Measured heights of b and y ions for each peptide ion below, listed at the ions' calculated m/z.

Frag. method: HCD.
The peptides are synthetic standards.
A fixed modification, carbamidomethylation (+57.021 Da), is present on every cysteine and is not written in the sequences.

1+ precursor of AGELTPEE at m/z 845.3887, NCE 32
[129.066] 3 "b(2)"; [148.060] 1 "y(1)"; [258.108] 18 "b(3)"; [277.103] 7 "y(2)"; [371.193] 7 "b(4)"; [374.156] 100 "y(3)"; [472.240] 10 "b(5)"; [475.203] 14 "y(4)"
[569.293] 1 "b(6)"; [588.288] 1 "y(5)"; [698.336] 1 "b(7)"

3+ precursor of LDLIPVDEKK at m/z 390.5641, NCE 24
[138.108] 1 "y(2)++"; [147.113] 7 "y(1)"; [202.629] 2 "y(3)++"; [229.118] 57 "b(2)"; [260.142] 2 "y(4)++"; [275.208] 6 "y(2)"; [342.202] 22 "b(3)"; [358.203] 80 "y(6)++"
[404.250] 3 "y(3)"; [414.745] 19 "y(7)++"; [455.286] 10 "b(4)"; [471.287] 16 "y(8)++"; [519.277] 22 "y(4)"; [528.800] 36 "y(9)++"; [552.339] 6 "b(5)"; [618.346] 7 "y(5)"
[715.398] 100 "y(6)"; [828.483] 4 "y(7)"

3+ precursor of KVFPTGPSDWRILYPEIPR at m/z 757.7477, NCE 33
[175.119] 18 "y(1)"; [193.132] 1 "y(3)++"; [228.171] 8 "b(2)"; [272.172] 12 "y(2)"; [306.179] 2 "y(5)++"; [375.239] 18 "b(3)"; [385.256] 18 "y(3)"; [573.340] 1 "b(5)"
[578.846] 1 "y(9)++"; [611.351] 15 "y(5)"; [630.361] 1 "b(6)"; [671.885] 100 "y(10)++"; [729.399] 2 "y(11)++"; [772.915] 1 "y(12)++"; [774.414] 6 "y(6)"; [821.441] 8 "y(13)++"
[849.952] 18 "y(14)++"; [887.499] 3 "y(7)"; [900.476] 22 "y(15)++"; [929.473] 7 "b(9)"; [949.002] 82 "y(16)++"; [1000.583] 4 "y(8)"; [1022.536] 44 "y(17)++"; [1072.070] 14 "y(18)++"
[1342.763] 1 "y(10)"

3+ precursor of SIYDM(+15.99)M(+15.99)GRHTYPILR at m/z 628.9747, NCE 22
[175.119] 9 "y(1)"; [201.123] 22 "b(2)"; [479.214] 4 "b(4)"; [498.340] 12 "y(4)"; [612.760] 16 "b(10)++"; [630.338] 7 "y(10)++"; [661.403] 7 "y(5)"; [694.292] 11 "b(11)++"
[703.855] 16 "y(11)++"; [761.369] 23 "y(12)++"; [842.900] 100 "y(13)++"; [855.903] 6 "b(14)++"; [899.510] 3 "y(7)"

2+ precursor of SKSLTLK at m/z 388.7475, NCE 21
[147.113] 16 "y(1)"; [216.134] 26 "b(2)"; [260.197] 5 "y(2)"; [303.166] 2 "b(3)"; [345.231] 11 "y(6)++"; [361.245] 5 "y(3)"; [474.329] 6 "y(4)"; [517.298] 2 "b(5)"
[561.361] 100 "y(5)"; [630.382] 5 "b(6)"; [689.456] 1 "y(6)"

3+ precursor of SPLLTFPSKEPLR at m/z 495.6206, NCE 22
[175.119] 3 "y(1)"; [185.092] 36 "b(2)"; [193.132] 1 "y(3)++"; [257.653] 1 "y(4)++"; [298.176] 29 "b(3)"; [321.700] 3 "y(5)++"; [365.216] 1 "y(6)++"; [385.256] 10 "y(3)"
[411.260] 12 "b(4)"; [413.743] 28 "y(7)++"; [486.282] 1 "b(9)++"; [487.277] 21 "y(8)++"; [512.308] 3 "b(5)"; [514.298] 8 "y(4)"; [537.801] 75 "y(9)++"; [550.803] 3 "b(10)++"
[594.343] 88 "y(10)++"; [599.329] 1 "b(11)++"; [642.393] 4 "y(5)"; [650.885] 100 "y(11)++"; [655.871] 1 "b(12)++"; [659.376] 2 "b(6)"; [699.411] 7 "y(12)++"; [729.425] 2 "y(6)"
[756.429] 1 "b(7)"; [826.478] 7 "y(7)"; [843.461] 1 "b(8)"; [971.556] 1 "b(9)"; [973.547] 1 "y(8)"; [1074.594] 1 "y(9)"

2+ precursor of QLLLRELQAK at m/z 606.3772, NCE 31
[147.113] 100 "y(1)"; [218.150] 78 "y(2)"; [242.150] 30 "b(2)"; [346.208] 7 "y(3)"; [355.234] 10 "b(3)"; [857.520] 15 "y(7)"; [866.546] 27 "b(7)"; [970.604] 48 "y(8)"
[994.604] 46 "b(8)"; [1065.641] 12 "b(9)"

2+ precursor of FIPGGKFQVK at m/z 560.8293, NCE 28
[147.113] 2 "y(1)"; [246.181] 1 "y(2)"; [261.160] 5 "b(2)"; [353.716] 1 "y(6)++"; [374.240] 1 "y(3)"; [382.227] 1 "y(7)++"; [430.753] 100 "y(8)++"; [487.295] 1 "y(9)++"
[521.308] 2 "y(4)"; [649.403] 1 "y(5)"; [706.425] 2 "y(6)"; [763.446] 5 "y(7)"; [860.499] 35 "y(8)"; [875.477] 1 "b(8)"; [974.546] 1 "b(9)"

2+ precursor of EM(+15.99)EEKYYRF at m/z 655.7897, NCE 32
[277.085] 20 "b(2)"; [322.187] 16 "y(2)"; [388.708] 7 "y(5)++"; [406.128] 8 "b(3)"; [485.251] 43 "y(3)"; [517.751] 9 "y(7)++"; [573.250] 34 "b(8)++"; [591.268] 24 "y(8)++"
[648.314] 100 "y(4)"; [776.409] 69 "y(5)"; [905.452] 51 "y(6)"; [1034.494] 73 "y(7)"

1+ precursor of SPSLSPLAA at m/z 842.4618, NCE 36
[161.092] 10 "y(2)"; [185.092] 100 "b(2)"; [272.124] 61 "b(3)"; [274.176] 15 "y(3)"; [371.229] 51 "y(4)"; [385.208] 40 "b(4)"; [458.261] 7 "y(5)"; [472.240] 24 "b(5)"
[569.293] 4 "b(6)"; [682.377] 3 "b(7)"